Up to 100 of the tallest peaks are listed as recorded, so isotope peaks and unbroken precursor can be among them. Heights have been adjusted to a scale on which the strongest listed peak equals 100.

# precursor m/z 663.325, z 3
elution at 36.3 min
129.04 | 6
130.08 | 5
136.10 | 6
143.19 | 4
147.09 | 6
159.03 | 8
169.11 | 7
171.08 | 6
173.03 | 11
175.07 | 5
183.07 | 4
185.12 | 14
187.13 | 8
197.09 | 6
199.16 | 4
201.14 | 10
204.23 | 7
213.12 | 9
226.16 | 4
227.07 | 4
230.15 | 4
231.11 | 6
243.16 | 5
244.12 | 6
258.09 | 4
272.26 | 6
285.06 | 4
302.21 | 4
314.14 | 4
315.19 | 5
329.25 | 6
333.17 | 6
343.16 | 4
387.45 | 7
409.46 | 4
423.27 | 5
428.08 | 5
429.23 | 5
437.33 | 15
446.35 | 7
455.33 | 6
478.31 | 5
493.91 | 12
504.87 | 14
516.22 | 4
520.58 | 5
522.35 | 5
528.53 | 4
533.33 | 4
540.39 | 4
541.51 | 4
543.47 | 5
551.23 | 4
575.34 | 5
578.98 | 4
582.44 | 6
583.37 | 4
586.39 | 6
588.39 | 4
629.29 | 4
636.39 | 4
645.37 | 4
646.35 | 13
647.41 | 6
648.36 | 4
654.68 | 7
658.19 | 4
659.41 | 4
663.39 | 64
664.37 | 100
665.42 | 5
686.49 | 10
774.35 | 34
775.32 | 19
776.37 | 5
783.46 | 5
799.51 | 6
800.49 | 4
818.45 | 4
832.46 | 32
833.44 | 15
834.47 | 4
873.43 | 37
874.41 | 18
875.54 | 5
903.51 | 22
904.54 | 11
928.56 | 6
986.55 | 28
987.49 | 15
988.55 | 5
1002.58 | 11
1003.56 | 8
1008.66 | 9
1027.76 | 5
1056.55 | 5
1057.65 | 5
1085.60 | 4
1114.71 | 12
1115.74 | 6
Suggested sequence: unidentified
Precursor neutral mass: 1986.953 Da

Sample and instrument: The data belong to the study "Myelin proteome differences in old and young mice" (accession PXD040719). The biological source of the sample is Mus musculus. Proteolysis was carried out with trypsin. The measurements used Orbitrap Fusion Lumos as the mass spectrometer and HCD for fragmentation. Fragment tolerance: 0.5 m/z.